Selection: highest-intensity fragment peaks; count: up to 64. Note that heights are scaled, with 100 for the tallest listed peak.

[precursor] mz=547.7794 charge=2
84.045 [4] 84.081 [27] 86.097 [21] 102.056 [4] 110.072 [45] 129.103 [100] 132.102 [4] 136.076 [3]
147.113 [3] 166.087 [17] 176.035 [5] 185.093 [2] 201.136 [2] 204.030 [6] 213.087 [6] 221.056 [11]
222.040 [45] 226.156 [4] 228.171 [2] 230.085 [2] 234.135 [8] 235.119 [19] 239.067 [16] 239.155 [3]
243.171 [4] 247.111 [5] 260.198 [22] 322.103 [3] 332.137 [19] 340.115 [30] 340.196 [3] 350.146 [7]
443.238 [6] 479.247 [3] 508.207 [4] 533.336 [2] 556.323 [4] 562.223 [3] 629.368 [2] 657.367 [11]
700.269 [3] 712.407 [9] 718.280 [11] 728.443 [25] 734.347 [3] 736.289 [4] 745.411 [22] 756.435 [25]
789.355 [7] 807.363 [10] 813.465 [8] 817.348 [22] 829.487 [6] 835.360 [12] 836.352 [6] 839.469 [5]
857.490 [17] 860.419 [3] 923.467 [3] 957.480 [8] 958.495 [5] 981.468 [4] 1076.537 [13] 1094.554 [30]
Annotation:
- imm K-NH3, 84.08
- imm L/I, 86.10
- imm H, 110.07
- y1, 132.10
- b2, 235.12
- y2-NH3, 243.17
- y2, 260.20
- b3-H2O, 332.14
- b3, 350.15
- y9²⁺, 479.25
- y5, 533.34
- b5, 562.22
- b7-H2O, 718.28
- b7, 736.29
- y7, 745.41
- a8, 807.36
- b8-H2O, 817.35
- b8, 835.36
- y9, 957.48
- precursor, 1094.55
Match: HPDPDSSVKI
Confidence: 0.99
Mods: none
Matched intensity: 39%
Bonds covered: 7 of 9
Protein match: Lipopolysaccharide-responsive and beige-like anchor protein (LRBA, P50851)

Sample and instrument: Species of origin: Homo sapiens. Sample conditions: extract: MHC class I immunoprecipitated peptides. Undigested sample; no protease applied. Data acquired on orbitrap.